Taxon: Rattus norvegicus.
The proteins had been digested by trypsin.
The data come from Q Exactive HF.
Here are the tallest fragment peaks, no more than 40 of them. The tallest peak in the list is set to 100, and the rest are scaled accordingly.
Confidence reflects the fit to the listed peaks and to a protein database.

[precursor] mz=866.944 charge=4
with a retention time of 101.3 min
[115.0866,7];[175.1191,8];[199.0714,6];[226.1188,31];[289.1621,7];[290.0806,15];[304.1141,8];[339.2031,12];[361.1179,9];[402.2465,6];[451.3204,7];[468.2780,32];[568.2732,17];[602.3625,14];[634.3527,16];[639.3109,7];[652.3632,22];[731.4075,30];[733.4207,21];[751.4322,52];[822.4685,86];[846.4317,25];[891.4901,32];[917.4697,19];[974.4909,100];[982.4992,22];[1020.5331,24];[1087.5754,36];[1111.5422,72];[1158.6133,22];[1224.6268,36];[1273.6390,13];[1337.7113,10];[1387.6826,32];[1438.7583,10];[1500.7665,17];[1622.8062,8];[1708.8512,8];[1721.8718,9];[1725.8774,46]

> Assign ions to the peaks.
y1 +R 175.1191, y2 +N 289.1621, y3 +L 402.2465, y5 +SL 602.3625, y6 +E 731.4075, y7 +D 846.4317, y8 +A 917.4697, y9 +G 974.4909, y10 +L 1087.5754, y11 +A 1158.6133, y12 +D 1273.6390, y13 +N 1387.6826, y14 +I 1500.7665, y16 +PQ 1725.8774, b1 +[TMTpro]-Y 468.2780, b3 +PS 652.3632, b4 +V 751.4322, b5 +A 822.4685, b6 +C[Carbamidomethyl] 982.4992, b7 +E 1111.5422, b8 +I 1224.6268, b9 +L 1337.7113, b10 +T 1438.7583, y16-NH3 1708.8512, b3-H2O 634.3527, b4-H2O 733.4207, b12-H2O 1622.8062, b13-H2O 1721.8718, internal PQ 226.1188, internal C[Carbamidomethyl]E 290.0806, internal TSD 304.1141, internal PQI 339.2031, internal AC[Carbamidomethyl]E 361.1179, internal PQIND 568.2732, internal PQINDA 639.3109

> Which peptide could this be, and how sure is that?
[TMTpro]-YPSVAC[Carbamidomethyl]EILTSDVPQINDALGADESLLNR, 99%

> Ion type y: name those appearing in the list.
y1, y2, y3, y5, y6, y7, y8, y9, y10, y11, y12, y13, y14 and y16.

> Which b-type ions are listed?
b1, b3, b4, b5, b6, b7, b8, b9 and b10.